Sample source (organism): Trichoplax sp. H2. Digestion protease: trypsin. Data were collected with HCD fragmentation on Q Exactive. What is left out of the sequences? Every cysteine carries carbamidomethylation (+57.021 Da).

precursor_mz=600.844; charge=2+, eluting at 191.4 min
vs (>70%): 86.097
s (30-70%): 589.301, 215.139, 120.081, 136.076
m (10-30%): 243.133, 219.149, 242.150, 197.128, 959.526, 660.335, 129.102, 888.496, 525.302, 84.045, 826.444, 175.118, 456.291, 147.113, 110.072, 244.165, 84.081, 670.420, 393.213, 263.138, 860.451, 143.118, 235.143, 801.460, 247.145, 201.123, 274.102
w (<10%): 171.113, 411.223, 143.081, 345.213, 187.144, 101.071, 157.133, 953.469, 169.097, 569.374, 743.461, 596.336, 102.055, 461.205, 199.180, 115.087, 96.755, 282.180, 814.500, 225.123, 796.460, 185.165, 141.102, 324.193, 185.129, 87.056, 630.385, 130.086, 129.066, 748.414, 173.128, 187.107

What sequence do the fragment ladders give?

For the precursor at m/z 600.844 in charge state 2+, the neutral mass is 1199.673 Da.

y series, C-terminal end first, starting from the mass of water plus a proton (19.018):
y1 175.118: +156.100 = R
y 456.291: +281.173 = a gap that this step does not resolve
y 569.374: +113.083 = L/I
y 670.420: +101.046 = T
y 801.460: +131.040 = M
y 888.496: +87.036 = S
y 959.526: +71.030 = A
From the final y ion to the full peptide (MH+): 241.15 = a gap, perhaps L/I + Q

The b series goes from the N-terminus, and its starting value is a proton (1.007):
b2 143.081: +142.074 = maybe A + A
b3 242.150: +99.069 = V

From these steps alone: [142.074]VASMTL[281.173]R. I and L are not distinguished.

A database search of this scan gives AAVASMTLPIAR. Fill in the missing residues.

- AA: calculated 142.074, observed 142.074
- PIA: calculated 281.174, observed 281.173
Its calculated mass is 1199.670 Da, and the precursor gives 1199.673.

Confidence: 0.99
Peak annotations: immonium L/I (86.097); a2 (115.087); b2 (143.081); y1 (175.118); b3 (242.150); internal-PIA (282.180); y4 (456.291); y5 (569.374); y6 (670.420); y7 (801.460); y8 (888.496); y9 (959.526)